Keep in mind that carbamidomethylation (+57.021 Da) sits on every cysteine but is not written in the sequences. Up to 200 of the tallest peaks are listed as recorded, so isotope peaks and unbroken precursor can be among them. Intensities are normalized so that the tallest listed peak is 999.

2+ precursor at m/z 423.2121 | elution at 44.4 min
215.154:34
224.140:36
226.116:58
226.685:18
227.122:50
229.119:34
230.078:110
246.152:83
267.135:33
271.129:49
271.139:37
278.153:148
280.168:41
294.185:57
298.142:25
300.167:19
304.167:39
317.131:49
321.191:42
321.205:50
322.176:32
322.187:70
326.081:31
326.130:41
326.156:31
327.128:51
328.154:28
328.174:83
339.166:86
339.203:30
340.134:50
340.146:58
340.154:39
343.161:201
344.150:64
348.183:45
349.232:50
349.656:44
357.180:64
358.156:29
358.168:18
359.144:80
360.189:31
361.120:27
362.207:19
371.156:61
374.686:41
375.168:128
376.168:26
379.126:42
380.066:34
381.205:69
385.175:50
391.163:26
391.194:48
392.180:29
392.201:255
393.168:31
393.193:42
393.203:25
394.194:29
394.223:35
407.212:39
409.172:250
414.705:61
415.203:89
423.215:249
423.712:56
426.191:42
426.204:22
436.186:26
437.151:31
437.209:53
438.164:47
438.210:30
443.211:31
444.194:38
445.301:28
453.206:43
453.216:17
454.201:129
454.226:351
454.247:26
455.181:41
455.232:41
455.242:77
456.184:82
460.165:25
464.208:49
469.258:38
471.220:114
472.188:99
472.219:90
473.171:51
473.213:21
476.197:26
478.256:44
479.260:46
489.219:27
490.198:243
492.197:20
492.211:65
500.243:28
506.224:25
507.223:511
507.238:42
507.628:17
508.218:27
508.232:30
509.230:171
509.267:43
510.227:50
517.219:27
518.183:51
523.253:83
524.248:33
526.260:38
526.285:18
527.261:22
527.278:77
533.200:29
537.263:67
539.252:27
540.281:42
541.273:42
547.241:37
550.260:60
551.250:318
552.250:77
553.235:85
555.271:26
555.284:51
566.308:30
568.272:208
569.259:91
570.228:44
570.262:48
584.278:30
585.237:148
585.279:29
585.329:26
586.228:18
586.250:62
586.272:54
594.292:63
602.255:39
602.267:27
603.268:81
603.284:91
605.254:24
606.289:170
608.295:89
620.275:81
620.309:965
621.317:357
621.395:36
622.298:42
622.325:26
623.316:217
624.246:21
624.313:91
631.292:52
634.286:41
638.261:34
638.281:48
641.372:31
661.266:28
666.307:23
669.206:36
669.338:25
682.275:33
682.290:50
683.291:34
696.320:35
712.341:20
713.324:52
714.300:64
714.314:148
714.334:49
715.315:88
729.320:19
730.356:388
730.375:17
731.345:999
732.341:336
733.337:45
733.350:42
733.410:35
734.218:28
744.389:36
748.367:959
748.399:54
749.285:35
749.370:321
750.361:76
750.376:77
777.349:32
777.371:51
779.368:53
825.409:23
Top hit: PQIDNMK
Conf.: 95%
Next best: none
PTMs: none
Molecular formula: C35H60N10O12S
Theoretical neutral mass: 844.4113 Da
Precursor mass error: -1.9 ppm
Bonds covered: 5 of 6
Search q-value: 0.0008
Neutral mass: 844.410 Da
Specificity: one end was not made by the enzyme
Order not fixed by the main ion series: M6-K7
Fragment assignments: 278.153 (y2) | 392.201 (y3) | 507.223 (y4) | 620.309 (y5) | 748.367 (y6) | 374.686 (y6++) | 226.116 (b2) | 339.203 (b3) | 454.226 (b4) | 568.272 (b5) | 375.168 (y3-NH3) | 489.219 (y4-H2O) | 490.198 (y4-NH3) | 603.284 (y5-NH3) | 730.356 (y6-H2O) | 731.345 (y6-NH3) | 321.191 (b3-H2O) | 322.176 (b3-NH3) | 437.209 (b4-NH3) | 550.260 (b5-H2O) | 551.250 (b5-NH3) | 682.290 (b6-NH3) | 540.281 (a5) | 414.705 (p-NH3++) | 423.215 (p++) | 229.119 (int. ID) | 230.078 (int. DN) | 343.161 (int. IDN) | 361.120 (int. DNM) | 471.220 (int. QIDN) | 376.168 (y3-NH3 M+1) | 393.203 (y3 M+1) | 438.210 (b4-NH3 M+1) | 455.232 (b4 M+1) | 552.250 (b5-NH3 M+1) | 621.317 (y5 M+1) | 622.325 (y5 M+2) | 683.291 (b6-NH3 M+1) | 749.370 (y6 M+1) | 750.376 (y6 M+2)

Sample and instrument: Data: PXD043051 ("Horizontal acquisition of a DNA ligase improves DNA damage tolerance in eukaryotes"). The sample was obtained from Adineta vaga. Proteins were proteolysed with trypsin. Instrument of acquisition: timsTOF Pro.